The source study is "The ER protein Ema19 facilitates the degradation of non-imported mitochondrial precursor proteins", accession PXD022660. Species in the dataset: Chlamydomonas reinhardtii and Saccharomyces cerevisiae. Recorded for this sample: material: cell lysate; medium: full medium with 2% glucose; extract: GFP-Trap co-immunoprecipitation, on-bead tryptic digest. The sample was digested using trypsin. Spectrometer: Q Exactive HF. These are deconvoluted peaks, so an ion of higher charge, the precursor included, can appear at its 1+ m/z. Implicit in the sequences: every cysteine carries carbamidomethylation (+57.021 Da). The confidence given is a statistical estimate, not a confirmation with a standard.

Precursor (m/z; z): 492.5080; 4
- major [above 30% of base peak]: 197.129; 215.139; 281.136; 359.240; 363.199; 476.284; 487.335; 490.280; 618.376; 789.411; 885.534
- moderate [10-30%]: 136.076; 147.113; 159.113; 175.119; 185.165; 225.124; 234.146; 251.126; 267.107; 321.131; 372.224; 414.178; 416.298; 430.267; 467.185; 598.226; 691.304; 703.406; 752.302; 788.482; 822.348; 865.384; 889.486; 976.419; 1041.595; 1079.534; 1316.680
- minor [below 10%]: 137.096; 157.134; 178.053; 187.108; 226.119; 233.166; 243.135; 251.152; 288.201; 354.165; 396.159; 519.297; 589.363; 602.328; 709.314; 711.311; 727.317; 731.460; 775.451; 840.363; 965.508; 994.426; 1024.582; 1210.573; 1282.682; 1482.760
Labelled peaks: 147.113 = y1 | 416.298 = y3 | 487.335 = y4 | 618.376 = y5 | 731.460 = y6 | 788.482 = y7 | 885.534 = y8 | 1282.682 = y11 | 1482.760 = y13 | 243.135 = b2 | 789.411 = y14-H2O²⁺ | 225.124 = b2-H2O | 354.165 = b3-H2O | 215.139 = a2
Matches: {"EIELAEHEMPGLMAIRK": 0.99}
Modifications: none | Formula: C85H143N23O26S2 | Error: +0.7 ppm | Matched intensity: 32% | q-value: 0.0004 | From protein: Adenosylhomocysteinase (SAH1, P39954) | Protein positions: 22-38 | Taxon: Saccharomyces cerevisiae